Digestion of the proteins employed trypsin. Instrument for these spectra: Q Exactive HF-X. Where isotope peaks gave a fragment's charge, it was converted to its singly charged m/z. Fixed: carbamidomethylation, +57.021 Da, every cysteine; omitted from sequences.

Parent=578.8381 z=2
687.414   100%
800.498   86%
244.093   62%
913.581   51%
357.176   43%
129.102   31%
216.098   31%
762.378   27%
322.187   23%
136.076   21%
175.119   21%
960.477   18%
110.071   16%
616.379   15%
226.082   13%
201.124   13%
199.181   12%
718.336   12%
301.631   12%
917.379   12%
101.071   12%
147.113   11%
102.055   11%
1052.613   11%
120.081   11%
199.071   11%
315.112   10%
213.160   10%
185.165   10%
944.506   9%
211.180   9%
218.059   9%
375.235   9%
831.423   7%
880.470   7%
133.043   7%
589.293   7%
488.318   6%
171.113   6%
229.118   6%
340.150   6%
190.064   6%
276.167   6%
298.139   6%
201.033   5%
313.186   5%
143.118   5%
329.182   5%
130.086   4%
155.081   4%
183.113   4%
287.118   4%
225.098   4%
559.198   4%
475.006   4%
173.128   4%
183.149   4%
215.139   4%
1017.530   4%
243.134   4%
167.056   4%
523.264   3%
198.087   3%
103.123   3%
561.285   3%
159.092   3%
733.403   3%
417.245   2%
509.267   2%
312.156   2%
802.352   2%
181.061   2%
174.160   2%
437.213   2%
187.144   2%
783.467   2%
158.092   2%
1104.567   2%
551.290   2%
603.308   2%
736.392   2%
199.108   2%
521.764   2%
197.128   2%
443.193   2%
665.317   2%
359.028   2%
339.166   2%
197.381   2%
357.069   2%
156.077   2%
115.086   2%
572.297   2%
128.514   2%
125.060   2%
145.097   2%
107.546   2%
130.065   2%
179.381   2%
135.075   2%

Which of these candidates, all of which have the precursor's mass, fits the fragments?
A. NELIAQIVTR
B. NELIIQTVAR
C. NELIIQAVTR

(A)
Matching the b and y ions to the spectrum gives 10 for A, 6 for B and 8 for C.

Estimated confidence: 0.99
Marked peaks: immonium Q 101.07 | immonium E 102.06 | y1-NH3 158.09 | VT-CO internal 173.13 | y1 175.12 | VT-H2O internal 183.11 | IV-CO internal 185.17 | VT internal 201.12 | IV internal 213.16 | EL-CO internal 215.14 | a2 216.10 | b2-H2O 226.08 | EL internal 243.13 | b2 244.09 | y2 276.17 | IAQ internal 313.19 | a3 329.18 | b3-H2O 339.17 | b3-NH3 340.15 | b3 357.18 | y3 375.24 | y4 488.32 | y5 616.38 | y6 687.41 | y7-NH3 783.47 | y7 800.50 | y8 913.58